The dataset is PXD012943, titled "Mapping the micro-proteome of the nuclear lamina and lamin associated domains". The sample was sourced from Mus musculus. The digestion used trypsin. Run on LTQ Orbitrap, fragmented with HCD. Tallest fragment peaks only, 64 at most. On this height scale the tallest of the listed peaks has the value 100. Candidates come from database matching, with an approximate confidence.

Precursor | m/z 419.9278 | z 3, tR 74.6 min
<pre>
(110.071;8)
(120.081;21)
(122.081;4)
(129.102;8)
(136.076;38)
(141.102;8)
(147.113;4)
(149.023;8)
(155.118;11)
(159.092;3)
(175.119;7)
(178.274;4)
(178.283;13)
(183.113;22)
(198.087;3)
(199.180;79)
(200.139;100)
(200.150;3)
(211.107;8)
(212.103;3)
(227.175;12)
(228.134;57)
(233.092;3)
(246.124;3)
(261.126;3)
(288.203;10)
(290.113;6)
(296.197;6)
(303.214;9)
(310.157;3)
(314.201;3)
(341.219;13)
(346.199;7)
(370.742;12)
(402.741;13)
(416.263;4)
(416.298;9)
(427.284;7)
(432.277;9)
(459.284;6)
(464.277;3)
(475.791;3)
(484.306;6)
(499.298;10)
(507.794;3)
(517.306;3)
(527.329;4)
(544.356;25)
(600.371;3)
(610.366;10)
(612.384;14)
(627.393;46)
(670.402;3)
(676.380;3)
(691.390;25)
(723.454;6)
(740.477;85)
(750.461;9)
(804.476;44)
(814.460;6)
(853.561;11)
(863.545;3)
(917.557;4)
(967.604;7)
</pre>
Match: LLNILM(ox)QLRK (prob. 99%)
Mods: oxidation on M6 | Molecular formula: C56H104N16O14S | Calculated mass: 1256.7639 Da | Precursor error: -1.8 ppm | Measured neutral mass: 1256.762 Da
Identified fragments: 129.102 y1-H2O, 147.113 y1, 199.180 a2, 200.139 y3-NH3²⁺, 227.175 b2, 228.134 int LN, 261.126 int LM(ox), 303.214 y2, 314.201 y5-CH4SO²⁺, 341.219 b3, 346.199 y5²⁺, 370.742 y6-CH4SO²⁺, 402.741 y6²⁺, 416.298 y3, 427.284 y7-CH4SO²⁺, 459.284 y7²⁺, 507.794 y8-NH3²⁺, 527.329 y4-NH3, 544.356 y4, 627.393 y5-CH4SO, 691.390 y5, 740.477 y6-CH4SO, 804.476 y6, 853.561 y7-CH4SO, 917.557 y7, 967.604 y8-CH4SO